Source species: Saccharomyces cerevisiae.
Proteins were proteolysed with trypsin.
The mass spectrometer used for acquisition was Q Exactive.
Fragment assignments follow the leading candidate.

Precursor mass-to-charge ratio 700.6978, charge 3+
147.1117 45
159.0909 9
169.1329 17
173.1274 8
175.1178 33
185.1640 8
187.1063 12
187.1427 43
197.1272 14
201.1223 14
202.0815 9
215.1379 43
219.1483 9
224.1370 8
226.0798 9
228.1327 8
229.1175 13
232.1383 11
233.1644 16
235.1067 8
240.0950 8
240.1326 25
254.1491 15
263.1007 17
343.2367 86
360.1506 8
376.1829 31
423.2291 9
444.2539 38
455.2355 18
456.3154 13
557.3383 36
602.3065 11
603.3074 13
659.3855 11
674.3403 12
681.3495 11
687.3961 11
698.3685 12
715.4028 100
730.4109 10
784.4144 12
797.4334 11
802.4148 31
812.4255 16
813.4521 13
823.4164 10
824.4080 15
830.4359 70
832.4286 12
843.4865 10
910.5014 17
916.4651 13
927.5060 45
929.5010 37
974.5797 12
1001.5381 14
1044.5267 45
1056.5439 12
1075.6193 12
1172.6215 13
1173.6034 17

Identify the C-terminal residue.
That is lysine (K).

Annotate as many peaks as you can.
y1 +K 147.1117
y3 +PV 343.2367
y4 +L 456.3154
y7 +IDE 813.4521
y8 +N 927.5060
y9 +E 1056.5439
y14²⁺ 823.4164
b4 455.2355
b5 +F 602.3065
b6 +L 715.4028
b7 +S 802.4148
b8 +N 916.4651
b9 +Q 1044.5267
y8-NH3 910.5014
b7-H2O 784.4144
a6 687.3961

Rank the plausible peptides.
GFLHFLSNQENIDELPVK (prob. 99%)

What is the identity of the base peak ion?
The identity of the m/z 715.4028 peak is b6: the first 6 residues (GFLHFL), charge 1+.

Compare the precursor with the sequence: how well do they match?
Referenced to the computed m/z of 700.6969, the error is +1.3 ppm.

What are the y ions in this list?
y1, y3, y4, y7, y8, y9 and y14.